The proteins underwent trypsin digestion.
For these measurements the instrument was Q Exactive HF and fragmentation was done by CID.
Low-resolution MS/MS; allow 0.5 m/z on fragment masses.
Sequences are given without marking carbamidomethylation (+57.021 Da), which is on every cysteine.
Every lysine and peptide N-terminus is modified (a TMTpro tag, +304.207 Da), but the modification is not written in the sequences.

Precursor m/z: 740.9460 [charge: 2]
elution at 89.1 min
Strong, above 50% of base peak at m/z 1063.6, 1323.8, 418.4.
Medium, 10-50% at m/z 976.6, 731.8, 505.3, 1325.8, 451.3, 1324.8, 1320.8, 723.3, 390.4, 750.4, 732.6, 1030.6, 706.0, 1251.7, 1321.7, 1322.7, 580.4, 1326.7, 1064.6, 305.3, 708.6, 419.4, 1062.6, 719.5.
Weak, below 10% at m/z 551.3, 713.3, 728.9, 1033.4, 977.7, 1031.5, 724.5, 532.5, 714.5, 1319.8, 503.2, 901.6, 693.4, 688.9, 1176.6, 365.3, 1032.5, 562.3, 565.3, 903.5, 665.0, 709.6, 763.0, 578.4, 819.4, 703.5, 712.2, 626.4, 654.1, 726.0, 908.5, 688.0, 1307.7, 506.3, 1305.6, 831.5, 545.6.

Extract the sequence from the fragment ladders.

Precursor at m/z 740.9460 and 2+, hence neutral mass 1479.877 Da.

Reading the y ions from the C-terminus, with water plus a proton (19.018) as the start:
y1 451.3: +432.3 = K(+304.21)
y2 580.4: +129.1 = E
y3 693.4: +113.0 = L/I
y4 750.4: +57.0 = G
y6 976.6: +226.2 = a gap (could be E + P, or L/I + L/I, in either order)
y7 1063.6: +87.0 = S
Last y ion to whole peptide (MH+): 417.3 = L/I with the terminal +304.21

With a proton (1.007) as the starting point, the b ladder from the N-terminus reads:
b1 418.4: +417.4 = L/I with the terminal +304.21
b2 505.3: +86.9 = S
b? 901.6: +396.3 = a stretch that the mass alone does not identify
b? 1030.6: +129.0 = E
Step from the last b ion to MH+ less water: 432.3 = K(+304.21)

These steps get as far as LS(226.2 Da)GLEK, leaving the gaps open. L is written for L/I.

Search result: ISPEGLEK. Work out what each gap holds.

226.2 = PE (calculated 226.095)
Its calculated mass is 1479.879 Da, and the precursor gives 1479.877.

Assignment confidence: firm, 98%
Identified fragments: y1 at 451.3; y2 at 580.4; y3 at 693.4; y4 at 750.4; y6 at 976.6; y7 at 1063.6; y7++ at 532.5; b1 at 418.4; b2 at 505.3; b6 at 901.6; b7 at 1030.6; y2-H2O at 562.3; a1 at 390.4; a4 at 703.5; precursor-H2O++ at 731.8; b1 M+1 at 419.4; b2 M+1 at 506.3; y6 M+1 at 977.7; b7 M+1 at 1031.5; y7 M+1 at 1064.6